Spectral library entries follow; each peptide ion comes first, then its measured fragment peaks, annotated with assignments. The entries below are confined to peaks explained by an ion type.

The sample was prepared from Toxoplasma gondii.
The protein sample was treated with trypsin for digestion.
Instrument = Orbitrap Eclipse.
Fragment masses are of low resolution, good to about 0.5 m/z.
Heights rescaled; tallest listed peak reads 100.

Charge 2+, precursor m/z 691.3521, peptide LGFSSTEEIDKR
120.07 82% immonium F
171.16 23% b2
175.07 34% y1
303.29 91% y2
387.31 15% b4-H2O
531.53 14% y4
532.95 75% y9²⁺
606.41 37% y10²⁺
635.04 64% y11²⁺
660.46 18% y5
682.14 100% parent-H2O²⁺
789.53 45% y6
890.59 44% y7
891.52 28% y7 13C
977.62 52% y8
978.56 29% y8 13C
1064.71 84% y9
1065.71 25% y9 13C
1268.78 20% y11
Match confidence: 0.99

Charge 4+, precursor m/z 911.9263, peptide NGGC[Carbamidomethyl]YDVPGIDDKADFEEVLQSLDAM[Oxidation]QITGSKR
172.07 12% b2
175.13 5% y1
229.08 8% b3
373.20 6% y3-NH3
389.20 6% b4
504.51 9% y9²⁺
517.34 10% b10²⁺
548.37 11% y5
650.26 6% b6-NH3
667.32 6% b6
749.35 5% b7-NH3
766.38 6% b7
782.66 8% y14²⁺
871.71 6% y23³⁺
936.67 8% y8
961.43 100% y17²⁺
993.92 18% y27³⁺
1007.56 8% y9
1034.76 7% y18²⁺
1086.63 20% y29³⁺
1122.65 9% y10
1123.72 6% y10 13C
1127.83 7% y20²⁺
1191.85 5% y21²⁺
1307.00 5% y23²⁺
1322.80 9% y12
1440.60 16% y26²⁺
Match confidence: 0.99

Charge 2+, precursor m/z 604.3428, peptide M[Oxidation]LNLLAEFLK
86.03 78% immonium L/I
129.11 27% y1-H2O
147.09 28% y1
233.20 100% a2
260.21 19% y2
261.18 47% b2
375.23 32% b3
376.10 11% b3 13C
407.30 23% y3
470.27 11% b4-H2O
488.32 17% b4
536.39 24% y4
595.52 18% parent-H2O²⁺
607.42 37% y5
608.38 11% y5 13C
720.46 41% y6
721.49 18% y6 13C
801.62 12% b7
833.62 27% y7
834.53 13% y7 13C
947.64 71% y8
948.66 40% y8 13C
1060.77 13% y9
Match confidence: 0.99

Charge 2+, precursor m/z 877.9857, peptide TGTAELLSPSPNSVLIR
175.18 8% y1
242.16 5% b3-H2O
260.20 4% b3
313.19 8% b4-H2O
314.22 8% b4-NH3
401.36 5% y3
442.24 12% b5-H2O
460.23 14% b5
545.36 8% a6
555.29 18% b6-H2O
573.39 13% b6
587.42 4% y5
668.45 14% b7-H2O
686.45 7% b7
755.48 6% b8-H2O
773.55 6% b8
798.61 8% y7
885.57 5% y8
982.68 100% y9
983.69 43% y9 13C
1051.64 4% y10-H2O
1069.74 81% y10
1070.74 37% y10 13C
1182.83 45% y11
1183.79 21% y11 13C
1295.89 17% y12
1296.82 9% y12 13C
1424.98 6% y13
Match confidence: 0.99